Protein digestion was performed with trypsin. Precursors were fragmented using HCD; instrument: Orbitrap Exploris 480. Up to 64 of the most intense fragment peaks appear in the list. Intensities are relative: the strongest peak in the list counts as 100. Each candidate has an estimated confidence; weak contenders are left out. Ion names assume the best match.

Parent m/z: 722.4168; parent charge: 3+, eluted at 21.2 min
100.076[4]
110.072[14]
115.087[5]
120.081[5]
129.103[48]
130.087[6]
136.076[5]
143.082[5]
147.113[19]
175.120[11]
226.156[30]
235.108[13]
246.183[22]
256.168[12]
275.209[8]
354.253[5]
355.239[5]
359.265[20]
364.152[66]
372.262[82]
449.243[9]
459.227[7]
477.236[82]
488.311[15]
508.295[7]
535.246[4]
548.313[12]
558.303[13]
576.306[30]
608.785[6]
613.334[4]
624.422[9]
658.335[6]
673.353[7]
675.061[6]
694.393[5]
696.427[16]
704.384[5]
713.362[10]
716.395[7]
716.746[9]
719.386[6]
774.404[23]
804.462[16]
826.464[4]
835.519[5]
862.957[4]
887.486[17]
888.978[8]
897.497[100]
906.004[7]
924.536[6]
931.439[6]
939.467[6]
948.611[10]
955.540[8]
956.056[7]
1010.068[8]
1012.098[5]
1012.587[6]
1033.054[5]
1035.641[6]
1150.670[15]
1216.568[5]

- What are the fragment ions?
  147.113 → y1+ +K
275.209 → y2+ +K
372.262 → y3+ +P
673.353 → y6+ +DAD
774.404 → y7+ +T
887.486 → y8+ +I
508.295 → y9++ +K
906.004 → y17++
955.540 → y18++ +V
1012.098 → y19++ +L
675.061 → y19+++
143.082 → b2+ +AA
256.168 → b3+ +L
355.239 → b4+ +V
624.422 → b6+ +LR
835.519 → b9+ +GPG
948.611 → b10+ +L
1035.641 → b11+ +S
1150.670 → b12+ +D
696.427 → b14++ +KI
804.462 → b16++ +TD
897.497 → b18++ +AD
1010.068 → b20++ +PK
129.103 → y1-H2O+
130.087 → y1-NH3+
354.253 → y3-H2O+
888.978 → b18-NH3++
115.087 → a2+
716.746 → parent-NH3+++
226.156 → internal PK

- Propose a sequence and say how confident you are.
  AALVLRGPGLSDKITDADPKK
Chance of being right: 99%